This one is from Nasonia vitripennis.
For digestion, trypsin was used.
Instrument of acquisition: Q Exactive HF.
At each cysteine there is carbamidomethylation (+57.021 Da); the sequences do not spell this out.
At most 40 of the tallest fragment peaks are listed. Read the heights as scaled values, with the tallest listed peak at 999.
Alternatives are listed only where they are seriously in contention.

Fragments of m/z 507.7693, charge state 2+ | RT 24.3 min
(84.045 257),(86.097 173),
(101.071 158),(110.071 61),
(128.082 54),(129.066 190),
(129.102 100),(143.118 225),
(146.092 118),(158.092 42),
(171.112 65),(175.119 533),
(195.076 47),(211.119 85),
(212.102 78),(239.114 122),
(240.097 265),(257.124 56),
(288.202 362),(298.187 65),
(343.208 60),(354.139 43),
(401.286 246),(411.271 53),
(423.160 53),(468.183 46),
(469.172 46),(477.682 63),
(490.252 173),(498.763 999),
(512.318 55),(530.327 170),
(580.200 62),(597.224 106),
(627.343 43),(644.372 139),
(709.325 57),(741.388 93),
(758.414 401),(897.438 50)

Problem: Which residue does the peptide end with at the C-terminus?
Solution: Arginine [R].

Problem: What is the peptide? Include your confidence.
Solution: QQNNELLR (99%)

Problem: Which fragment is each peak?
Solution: 84.045 E-H2O immonium; 86.097 L/I immonium; 101.071 a1; 158.092 y1-NH3; 175.119 y1; 239.114 b2-H2O; 240.097 b2-NH3; 257.124 b2; 288.202 y2; 354.139 b3-NH3; 401.286 y3; 468.183 b4-NH3; 498.763 prec-H2O 2+; 512.318 y4-H2O; 530.327 y4; 597.224 b5-NH3; 627.343 y5-NH3; 644.372 y5; 709.325 b6-H2O; 741.388 y6-NH3; 758.414 y6